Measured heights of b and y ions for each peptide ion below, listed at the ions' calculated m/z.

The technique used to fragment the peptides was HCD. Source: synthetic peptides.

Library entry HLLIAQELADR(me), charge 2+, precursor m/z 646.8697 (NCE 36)
-----
189.135,0.37 y1
251.150,0.90 b2
304.162,0.03 y2
364.234,0.23 b3
375.199,0.03 y3
477.318,0.06 b4
488.283,0.10 y4
548.355,0.03 b5
617.325,0.07 y5
676.414,0.01 b6
745.384,0.11 y6
805.457,0.02 b7
816.421,0.47 y7
929.505,0.44 y8
1042.589,1.00 y9
1155.673,0.26 y10
-----

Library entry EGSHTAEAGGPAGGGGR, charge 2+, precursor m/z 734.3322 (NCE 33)
-----
346.183,0.08 y4
403.205,0.08 y5
411.162,0.22 b4
512.210,0.30 b5
571.295,0.20 y7
583.247,0.10 b6
597.784,0.35 y14^2+
628.316,0.29 y8
685.338,0.61 y9
712.290,0.11 b7
756.375,0.88 y10
783.327,0.08 b8
885.417,0.60 y11
956.454,1.00 y12
1057.502,0.79 y13
-----

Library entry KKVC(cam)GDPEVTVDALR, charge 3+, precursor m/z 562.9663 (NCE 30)
-----
129.102,0.13 b2^2+
175.119,0.08 y1
257.197,0.03 b2
287.171,0.03 y5^2+
288.203,0.04 y2
337.695,0.05 y6^2+
344.676,0.09 b6^2+
356.266,0.04 b3
359.240,0.20 y3
387.229,0.02 y7^2+
393.202,0.05 b7^2+
457.724,0.30 b8^2+
474.267,0.59 y4
500.277,0.25 y9^2+
507.258,0.18 b9^2+
516.296,0.04 b4
557.791,0.10 y10^2+
573.336,0.47 y5
607.316,0.01 b11^2+
664.829,0.01 b12^2+
674.383,1.00 y6
688.345,0.42 b6
773.452,0.35 y7
779.898,0.01 y14^2+
785.397,0.01 b7
902.494,0.07 y8
914.440,0.28 b8
999.547,0.05 y9
1013.508,0.07 b9
1114.574,0.02 y10
-----

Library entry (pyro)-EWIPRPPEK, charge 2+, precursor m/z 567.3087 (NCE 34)
-----
147.113,0.11 y1
298.119,0.10 b2
362.211,0.39 y6^2+
373.208,0.03 y3
411.203,0.03 b3
418.753,0.06 y7^2+
470.261,0.15 y4
626.362,0.06 y5
664.357,0.07 b5
723.415,1.00 y6
836.499,0.04 y7
987.505,0.07 b8
-----

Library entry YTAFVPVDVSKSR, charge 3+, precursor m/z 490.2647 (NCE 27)
-----
175.119,0.01 y1
265.118,0.15 b2
288.677,0.01 y5^2+
336.155,0.01 b3
346.190,0.02 y6^2+
395.725,0.01 y7^2+
444.251,1.00 y8^2+
477.278,0.06 y4
483.224,0.01 b4
493.785,0.25 y9^2+
567.319,0.09 y10^2+
576.346,0.04 y5
582.292,0.02 b5
602.838,0.22 y11^2+
653.362,0.08 y12^2+
691.373,0.11 y6
790.442,0.04 y7
887.495,0.52 y8
986.563,0.03 y9
-----

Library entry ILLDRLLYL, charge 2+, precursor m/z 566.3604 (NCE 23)
-----
132.102,0.13 y1
227.175,0.43 b2
295.165,0.47 y2
340.259,0.03 b3
362.739,0.02 b6^2+
408.249,0.03 y3
419.281,0.07 b7^2+
453.276,0.03 y7^2+
455.286,0.01 b4
500.813,0.12 b8^2+
611.388,0.03 b5
677.434,0.02 y5
724.472,0.12 b6
792.461,0.15 y6
837.556,0.74 b7
905.545,1.00 y7
1000.619,0.26 b8
1018.630,0.19 y8
-----

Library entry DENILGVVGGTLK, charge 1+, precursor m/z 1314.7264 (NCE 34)
-----
147.113,0.06 y1
245.077,0.15 b2
260.197,0.09 y2
359.120,0.76 b3
361.245,0.09 y3
418.266,0.26 y4
472.204,0.62 b4
475.287,1.00 y5
574.356,0.95 y6
585.288,0.17 b5
642.309,0.42 b6
673.424,0.23 y7
730.446,0.75 y8
741.378,0.35 b7
840.446,0.10 b8
843.530,0.36 y9
897.468,0.03 b9
954.489,0.02 b10
956.614,0.07 y10
1055.537,0.02 b11
1070.657,0.07 y11
1199.699,0.07 y12
-----

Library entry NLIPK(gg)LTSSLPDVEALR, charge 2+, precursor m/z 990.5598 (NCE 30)
-----
175.119,0.02 y1
228.134,0.17 b2
341.218,0.11 b3
359.240,0.02 y3
488.283,0.01 y4
587.351,0.05 y5
771.928,0.03 y13^2+
799.431,0.12 y7
811.443,0.03 b14^2+
820.454,1.00 y14^2+
876.996,0.08 y15^2+
912.515,0.03 y8
933.538,0.01 y16^2+
999.547,0.04 y9
1086.579,0.07 y10
1187.627,0.13 y11
1300.711,0.10 y12
1639.901,0.21 y14
-----

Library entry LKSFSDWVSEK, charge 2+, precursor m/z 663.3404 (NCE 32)
-----
147.113,0.17 y1
242.186,0.26 b2
276.155,0.05 y2
329.218,0.08 b3
363.187,0.33 y3
462.256,0.11 y4
476.287,0.02 b4
606.798,0.37 y10^2+
648.335,0.18 y5
678.346,0.01 b6
763.362,0.07 y6
850.394,0.32 y7
864.425,0.02 b7
963.493,0.01 b8
997.463,0.21 y8
1084.495,1.00 y9
1212.589,0.04 y10
-----

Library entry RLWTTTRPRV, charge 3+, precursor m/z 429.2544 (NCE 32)
-----
118.086,0.30 y1
186.124,0.10 y3^2+
228.640,0.10 b3^2+
270.192,0.40 b2
371.240,1.00 y3
456.272,0.70 b3
458.262,0.10 b7^2+
506.788,0.20 b8^2+
508.785,0.60 y8^2+
557.319,0.60 b4
565.327,0.70 y9^2+
658.367,0.10 b5
-----